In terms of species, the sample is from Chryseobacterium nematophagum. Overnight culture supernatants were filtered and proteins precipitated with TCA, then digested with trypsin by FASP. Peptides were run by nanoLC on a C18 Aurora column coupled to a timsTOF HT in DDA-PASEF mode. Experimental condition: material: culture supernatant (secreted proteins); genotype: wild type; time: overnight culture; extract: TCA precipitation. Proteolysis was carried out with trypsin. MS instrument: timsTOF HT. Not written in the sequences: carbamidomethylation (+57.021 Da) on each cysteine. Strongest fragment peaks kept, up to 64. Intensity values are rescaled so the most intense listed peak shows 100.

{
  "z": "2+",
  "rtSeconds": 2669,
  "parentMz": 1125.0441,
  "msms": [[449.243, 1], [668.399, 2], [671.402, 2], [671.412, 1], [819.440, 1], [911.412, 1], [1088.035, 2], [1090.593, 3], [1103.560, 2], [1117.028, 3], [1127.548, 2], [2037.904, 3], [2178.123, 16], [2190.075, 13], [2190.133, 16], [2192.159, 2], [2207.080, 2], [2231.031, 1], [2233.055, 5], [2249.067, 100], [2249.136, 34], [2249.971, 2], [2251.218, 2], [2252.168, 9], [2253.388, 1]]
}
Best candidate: VIGASCDTNEVHFAWLNTSK (0.60)
Neutral mass: 2248.074 Da
Fragment assignments: 2249.07 precursor | 1103.56 y9 | 449.24 y4 | 819.44 y7 | 911.41 y15^2